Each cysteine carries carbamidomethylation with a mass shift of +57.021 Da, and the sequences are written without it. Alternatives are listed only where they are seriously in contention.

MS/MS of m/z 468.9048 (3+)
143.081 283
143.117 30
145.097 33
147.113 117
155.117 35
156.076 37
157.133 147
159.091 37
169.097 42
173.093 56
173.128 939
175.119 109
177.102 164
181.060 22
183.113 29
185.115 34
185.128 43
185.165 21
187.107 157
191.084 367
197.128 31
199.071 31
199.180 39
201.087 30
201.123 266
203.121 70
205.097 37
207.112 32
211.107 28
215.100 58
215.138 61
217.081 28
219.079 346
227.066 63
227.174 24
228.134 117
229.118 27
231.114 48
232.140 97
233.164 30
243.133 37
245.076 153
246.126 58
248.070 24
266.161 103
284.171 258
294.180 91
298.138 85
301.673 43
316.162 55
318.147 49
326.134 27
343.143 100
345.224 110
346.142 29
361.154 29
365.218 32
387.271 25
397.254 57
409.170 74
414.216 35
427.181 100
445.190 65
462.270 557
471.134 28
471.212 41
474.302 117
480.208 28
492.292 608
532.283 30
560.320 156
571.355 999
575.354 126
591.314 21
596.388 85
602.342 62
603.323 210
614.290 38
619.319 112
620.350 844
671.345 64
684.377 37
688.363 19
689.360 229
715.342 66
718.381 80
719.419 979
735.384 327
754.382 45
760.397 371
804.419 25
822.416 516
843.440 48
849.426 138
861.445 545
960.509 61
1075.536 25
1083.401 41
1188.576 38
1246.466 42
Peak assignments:
147.11,y1 +K
284.17,y2 +H
397.25,y3 +I
560.32,y4 +Y
689.36,y5 +E
760.40,y6 +A
861.45,y7 +T
960.51,y8 +V
1075.54,y9 +D
201.12,b2 +SL
445.19,b4 +ED
266.16,y2-H2O
671.35,y5-H2O
843.44,y7-H2O
183.11,b2-H2O
427.18,b4-H2O
173.13,a2
414.22,int YIH
Assignment: SLEDVTAEYIHK (0.99)
Formula: C62H97N15O22
Calculated mass: 1403.6933 Da
Precursor error: -0.5 ppm
Intensity explained: 26%
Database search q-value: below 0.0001
Protein's organism: Homo sapiens
Neutral mass: 1403.693 Da

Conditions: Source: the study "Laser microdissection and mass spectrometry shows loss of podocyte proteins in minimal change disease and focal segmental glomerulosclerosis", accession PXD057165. Sample organism: Homo sapiens. Sample details: material: kidney glomeruli (laser-microdissected, FFPE biopsy); clinical group: membranous nephropathy. Protease used: trypsin. Data were collected on Q Exactive.